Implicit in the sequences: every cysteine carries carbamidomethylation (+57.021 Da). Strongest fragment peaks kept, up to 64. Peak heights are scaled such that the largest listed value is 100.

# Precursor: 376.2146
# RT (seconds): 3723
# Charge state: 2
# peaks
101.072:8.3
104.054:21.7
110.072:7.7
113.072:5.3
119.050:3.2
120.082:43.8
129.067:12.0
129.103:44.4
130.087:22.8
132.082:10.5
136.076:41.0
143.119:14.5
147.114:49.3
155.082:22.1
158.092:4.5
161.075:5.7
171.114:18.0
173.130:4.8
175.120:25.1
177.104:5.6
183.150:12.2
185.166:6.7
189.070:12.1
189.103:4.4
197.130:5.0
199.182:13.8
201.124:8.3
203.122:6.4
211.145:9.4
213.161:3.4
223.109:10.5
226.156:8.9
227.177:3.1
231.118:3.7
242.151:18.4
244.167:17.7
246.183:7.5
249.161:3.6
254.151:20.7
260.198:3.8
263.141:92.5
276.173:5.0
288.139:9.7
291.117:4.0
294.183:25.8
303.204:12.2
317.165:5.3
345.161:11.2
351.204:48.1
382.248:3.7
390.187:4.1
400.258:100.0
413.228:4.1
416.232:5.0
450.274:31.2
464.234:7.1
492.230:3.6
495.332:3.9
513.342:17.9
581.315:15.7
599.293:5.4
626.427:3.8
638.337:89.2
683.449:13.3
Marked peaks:
mz,ion
147.114,y(1) +K
294.183,y(2) +F
351.204,y(3) +G
450.274,y(4) +V
581.315,y(5) +M
638.337,y(6) +G
171.114,b(2) +IG
129.103,y(1)-H2O
130.087,y(1)-NH3
276.173,y(2)-H2O
143.119,a(2)
288.139,int GMV
345.161,int GMVG
104.054,immonium M
120.082,immonium F
Proposed peptides:
- IGMVGFK [99%]
Elemental formula: C35H58N8O8S; Precursor error: +6.4 ppm; Share of listed intensity explained: 42%; Cleavages seen: 6 of 6; Species: Candida albicans; Measured neutral mass: 750.415 Da

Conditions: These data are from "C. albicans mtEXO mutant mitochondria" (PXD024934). Sample origin: Candida albicans. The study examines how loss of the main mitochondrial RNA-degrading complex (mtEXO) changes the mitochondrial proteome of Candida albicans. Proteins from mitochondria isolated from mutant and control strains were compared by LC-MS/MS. Recorded for this sample: material: isolated mitochondria; extract: FASP trypsin digest. Proteins were subjected to digestion with trypsin. The peptide ions were fragmented by HCD; the mass spectrometer was LTQ Orbitrap Elite.